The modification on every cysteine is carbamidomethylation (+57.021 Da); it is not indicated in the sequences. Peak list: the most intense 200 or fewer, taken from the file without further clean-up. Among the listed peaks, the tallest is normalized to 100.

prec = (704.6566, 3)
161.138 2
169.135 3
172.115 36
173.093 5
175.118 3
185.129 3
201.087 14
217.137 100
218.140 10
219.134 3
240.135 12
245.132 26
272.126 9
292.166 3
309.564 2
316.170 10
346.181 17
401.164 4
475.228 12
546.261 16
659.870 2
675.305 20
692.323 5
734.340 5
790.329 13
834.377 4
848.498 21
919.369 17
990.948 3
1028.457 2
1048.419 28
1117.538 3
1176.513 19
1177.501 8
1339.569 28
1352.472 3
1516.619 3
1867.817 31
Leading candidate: MLAEAEKYKEEDEAEGNR, probability 0.99
Modified residues: none | Formula: C87H138N24O35S | Explained intensity: 77% | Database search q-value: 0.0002 | Protein: Hsp70-like protein (BJF96_g302, A0A2J8E5I6) | Protein positions: 520-537 | Protein's organism: Verticillium dahliae | Residues whose order the peaks leave open: A5-E6, G16-N17
Fragment assignments:
- 175.118: y1 +R
- 346.181: y3 +GN
- 475.228: y4 +E
- 546.261: y5 +A
- 675.305: y6 +E
- 790.329: y7 +D
- 919.369: y8 +E
- 1048.419: y9 +E
- 1176.513: y10 +K
- 1339.569: y11 +Y
- 734.340: y12 2+ +K
- 834.377: y14 2+ +AE
- 1867.817: y16 +AE
- 990.948: y17 2+ +L
- 245.132: b2 +ML
- 316.170: b3 +A
- 217.137: a2
- 173.093: internal AE-CO
- 185.129: internal LA
- 201.087: internal AE
- 292.166: internal KY
- 401.164: internal AEAE
- 218.140: a2 isotope

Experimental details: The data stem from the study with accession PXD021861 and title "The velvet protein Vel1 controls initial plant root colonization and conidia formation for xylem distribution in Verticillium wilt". Sample from Verticillium dahliae JR2. The sample: strain: JR2; material: mycelium; medium: potato dextrose medium; time: 72 h growth; extract: GFP-Trap affinity pull-down. Digestion enzyme: trypsin. Spectrometer: Q Exactive HF. Fragments with a clear isotope pattern were recalculated as singly charged ions.